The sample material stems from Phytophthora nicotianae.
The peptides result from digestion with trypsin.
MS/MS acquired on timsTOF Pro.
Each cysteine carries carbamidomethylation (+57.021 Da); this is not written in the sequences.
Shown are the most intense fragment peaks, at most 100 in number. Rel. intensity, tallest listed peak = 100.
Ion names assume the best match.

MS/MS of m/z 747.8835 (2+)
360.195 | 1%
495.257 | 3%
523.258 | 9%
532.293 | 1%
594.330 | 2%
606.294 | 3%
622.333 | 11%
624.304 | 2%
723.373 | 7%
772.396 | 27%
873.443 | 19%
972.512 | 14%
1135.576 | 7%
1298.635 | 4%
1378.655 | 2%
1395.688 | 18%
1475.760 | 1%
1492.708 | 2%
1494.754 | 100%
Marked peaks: 1494.754 = prec, 772.396 = y7, 873.443 = y8, 1395.688 = y12, 972.512 = y9, 622.333 = b5, 523.258 = b4, 723.373 = b6, 1135.576 = y10, 1298.635 = y11, 594.330 = a5, 1378.655 = y12-NH3, 624.304 = int PYYVT, 360.195 = b3
Rank 1: VPYYVTPGSEQVR, confident, 99%
Elemental formula: C68H103N17O21
Error: +0.7 ppm
Share of listed intensity explained: 96%
Bond coverage: 6 of 12
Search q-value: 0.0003
Order not shown by the fragments: P7-R13